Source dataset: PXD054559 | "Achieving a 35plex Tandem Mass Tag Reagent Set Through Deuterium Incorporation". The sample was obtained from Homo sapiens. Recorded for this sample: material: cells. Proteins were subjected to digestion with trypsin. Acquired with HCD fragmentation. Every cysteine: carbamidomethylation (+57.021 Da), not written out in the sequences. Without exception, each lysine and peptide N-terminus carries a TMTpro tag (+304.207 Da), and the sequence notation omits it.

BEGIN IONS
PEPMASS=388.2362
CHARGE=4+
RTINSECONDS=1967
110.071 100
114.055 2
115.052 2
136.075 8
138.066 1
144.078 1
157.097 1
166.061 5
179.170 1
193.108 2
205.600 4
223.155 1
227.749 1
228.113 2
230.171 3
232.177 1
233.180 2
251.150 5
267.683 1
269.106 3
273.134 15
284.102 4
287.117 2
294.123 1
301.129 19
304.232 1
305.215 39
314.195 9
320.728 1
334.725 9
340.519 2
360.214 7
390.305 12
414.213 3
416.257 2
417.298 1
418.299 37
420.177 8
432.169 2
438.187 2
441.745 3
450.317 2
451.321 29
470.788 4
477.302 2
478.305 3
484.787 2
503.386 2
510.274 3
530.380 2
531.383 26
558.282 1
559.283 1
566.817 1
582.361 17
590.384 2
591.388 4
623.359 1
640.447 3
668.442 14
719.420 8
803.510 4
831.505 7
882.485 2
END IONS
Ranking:
1. LLHYHMK: very strong
Error: +3.9 ppm | Matched intensity: 83% | Cleavages seen: 6 of 6 | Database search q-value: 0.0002 | From protein: PHD finger protein 20 (PHF20, Q9BVI0) | Position in protein: 468-474 | Organism: Homo sapiens | Observed mass: 1548.916 Da | Stretches of unproven order: none
Annotation:
451.321  y1
582.361  y2
719.420  y3
360.214  y3²⁺
882.485  y4
441.745  y4²⁺
510.274  y5²⁺
340.519  y5³⁺
566.817  y6²⁺
418.299  b1
531.383  b2
668.442  b3
334.725  b3²⁺
831.505  b4
416.257  b4²⁺
484.787  b5²⁺
390.305  a1
503.386  a2
640.447  a3
803.510  a4
223.155  internal LH-CO
251.150  internal LH
269.106  internal HM
273.134  internal HY-CO
301.129  internal HY
414.213  internal LHY
432.169  internal YHM
438.187  internal HYH
110.071  imm. H
136.075  imm. Y
305.215  whole tag